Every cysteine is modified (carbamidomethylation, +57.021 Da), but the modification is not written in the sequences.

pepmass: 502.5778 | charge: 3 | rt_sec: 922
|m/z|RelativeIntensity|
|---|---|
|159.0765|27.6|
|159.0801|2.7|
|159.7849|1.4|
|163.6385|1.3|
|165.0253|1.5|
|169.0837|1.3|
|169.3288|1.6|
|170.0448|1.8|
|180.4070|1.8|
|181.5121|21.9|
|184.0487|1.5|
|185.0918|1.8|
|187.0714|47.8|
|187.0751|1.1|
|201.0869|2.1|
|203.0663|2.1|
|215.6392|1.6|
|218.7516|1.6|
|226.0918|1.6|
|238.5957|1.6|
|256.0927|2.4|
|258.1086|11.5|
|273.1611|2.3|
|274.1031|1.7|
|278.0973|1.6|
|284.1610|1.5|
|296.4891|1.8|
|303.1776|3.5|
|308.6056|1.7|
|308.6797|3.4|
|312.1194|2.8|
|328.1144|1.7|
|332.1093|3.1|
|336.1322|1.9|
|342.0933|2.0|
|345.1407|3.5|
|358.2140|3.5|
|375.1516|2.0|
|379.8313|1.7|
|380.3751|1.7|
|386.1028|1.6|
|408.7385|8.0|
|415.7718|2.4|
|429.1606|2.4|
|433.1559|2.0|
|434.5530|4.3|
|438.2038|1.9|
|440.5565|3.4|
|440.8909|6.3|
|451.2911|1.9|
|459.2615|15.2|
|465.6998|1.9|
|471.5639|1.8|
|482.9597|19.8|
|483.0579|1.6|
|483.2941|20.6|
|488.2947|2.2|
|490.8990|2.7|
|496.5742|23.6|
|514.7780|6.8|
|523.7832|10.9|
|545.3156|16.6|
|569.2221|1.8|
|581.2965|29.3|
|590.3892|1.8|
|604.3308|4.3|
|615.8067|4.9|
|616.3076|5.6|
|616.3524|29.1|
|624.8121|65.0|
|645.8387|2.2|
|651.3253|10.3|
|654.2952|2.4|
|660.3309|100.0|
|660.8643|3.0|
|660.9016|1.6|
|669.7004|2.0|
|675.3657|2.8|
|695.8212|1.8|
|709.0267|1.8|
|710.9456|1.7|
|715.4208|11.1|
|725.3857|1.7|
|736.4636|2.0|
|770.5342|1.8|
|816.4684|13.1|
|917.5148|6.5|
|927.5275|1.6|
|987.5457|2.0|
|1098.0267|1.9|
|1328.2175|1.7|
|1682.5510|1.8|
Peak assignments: y14(2+) 660.3309 | y13(2+) 624.8121 | b2 187.0714 | y12(2+) 581.2965 | y7 616.3524 | a2 159.0765 | parent-18(3+) 496.5742 | y6 545.3156 | y10(2+) 459.2615 | y9 816.4684 | b3 258.1086 | y8 715.4208 | y11(2+) 523.7832 | y14-18(2+) 651.3253 | y9(2+) 408.7385 | y11-18(2+) 514.7780 | y10 917.5148 | y13-18(2+)+i 616.3076 | y13-18(2+) 615.8067 | y8(2+) 358.2140 | y3 303.1776 | b4 345.1407 | y7(2+) 308.6797 | y14(3+) 440.5565 | int SDE 332.1093 | int ASD-18 256.0927 | y6(2+) 273.1611 | y5 488.2947 | int SD 203.0663 | int EA 201.0869 | int SDET 433.1559 | int ASD 274.1031
Likeliest peptide: GEASDETTVAGGKGAR (prob. 99%)
Molecular formula: C59H100N20O26 | Precursor error: -0.1 ppm | Intensity explained: 73% | Backbone bonds with an ion: 11 of 15 | From protein: Uncharacterized protein (CHLRE_13g573500v5, A8HSW0) | Observed mass: 1504.712 Da | Residues the ladder does not order: G1-E2, G12-K13, G14-R16

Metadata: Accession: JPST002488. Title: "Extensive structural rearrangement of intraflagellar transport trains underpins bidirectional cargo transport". The sample was obtained from Chlamydomonas reinhardtii. Recorded for this sample: strain: CC-4422 (dhc1b-3, mt+); genotype: dhc1b-3 temperature-sensitive dynein-2 heavy chain mutant; material: cilia; treatment: 34 °C for 10 hours, in situ DSSO cross-linking; medium: Tris-acetate-phosphate (TAP); extract: DSSO cross-linked peptides, size exclusion chromatography fraction; fraction: SEC B12. Digestion was done with trypsin. The experiment used Orbitrap Eclipse as its mass spectrometer.